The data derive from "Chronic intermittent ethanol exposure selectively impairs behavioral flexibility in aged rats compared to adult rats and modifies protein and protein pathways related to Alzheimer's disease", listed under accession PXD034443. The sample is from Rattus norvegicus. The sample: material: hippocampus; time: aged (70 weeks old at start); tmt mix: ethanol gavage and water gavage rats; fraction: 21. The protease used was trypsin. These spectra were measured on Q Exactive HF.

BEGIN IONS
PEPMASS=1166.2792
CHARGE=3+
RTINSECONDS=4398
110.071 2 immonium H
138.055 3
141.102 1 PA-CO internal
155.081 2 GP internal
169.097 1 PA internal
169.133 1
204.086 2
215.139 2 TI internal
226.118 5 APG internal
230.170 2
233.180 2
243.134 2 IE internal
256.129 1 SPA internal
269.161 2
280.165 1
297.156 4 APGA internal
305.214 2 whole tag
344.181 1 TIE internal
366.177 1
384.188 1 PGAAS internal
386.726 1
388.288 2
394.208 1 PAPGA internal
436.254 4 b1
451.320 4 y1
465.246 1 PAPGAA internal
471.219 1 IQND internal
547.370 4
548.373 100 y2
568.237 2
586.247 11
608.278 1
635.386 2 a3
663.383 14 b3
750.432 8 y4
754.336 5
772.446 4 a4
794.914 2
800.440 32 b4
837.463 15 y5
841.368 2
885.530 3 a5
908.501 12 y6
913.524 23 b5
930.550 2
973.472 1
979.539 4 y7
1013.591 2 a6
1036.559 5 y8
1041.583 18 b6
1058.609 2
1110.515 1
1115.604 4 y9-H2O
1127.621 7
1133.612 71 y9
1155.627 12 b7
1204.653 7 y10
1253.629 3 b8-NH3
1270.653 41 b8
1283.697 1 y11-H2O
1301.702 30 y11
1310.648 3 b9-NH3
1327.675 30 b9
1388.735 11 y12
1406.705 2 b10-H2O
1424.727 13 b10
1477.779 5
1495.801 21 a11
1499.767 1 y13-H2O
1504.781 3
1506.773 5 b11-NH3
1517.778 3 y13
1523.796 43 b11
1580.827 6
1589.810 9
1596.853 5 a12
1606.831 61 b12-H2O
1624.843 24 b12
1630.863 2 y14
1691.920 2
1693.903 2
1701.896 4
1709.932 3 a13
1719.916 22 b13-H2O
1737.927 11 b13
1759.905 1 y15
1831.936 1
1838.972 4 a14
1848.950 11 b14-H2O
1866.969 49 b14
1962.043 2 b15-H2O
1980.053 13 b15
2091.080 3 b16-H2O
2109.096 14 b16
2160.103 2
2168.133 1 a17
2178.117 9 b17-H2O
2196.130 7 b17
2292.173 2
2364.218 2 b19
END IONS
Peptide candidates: {"[TMTpro]-MQVHIQNDGPVTIELESPAPGAASSDPK[TMTpro]": "99%"}
PTMs: a TMTpro tag on the N-terminus and a TMTpro tag on K28; Formula: C139[13C]14H248N36[15N]4O50S; Calculated monoisotopic mass: 3495.8165 Da; Error: -0.2 ppm; Backbone bonds with an ion: 25 of 27; Cleavage: one end was not made by the enzyme; Residues whose order the peaks leave open: Q2-V3, S25-D26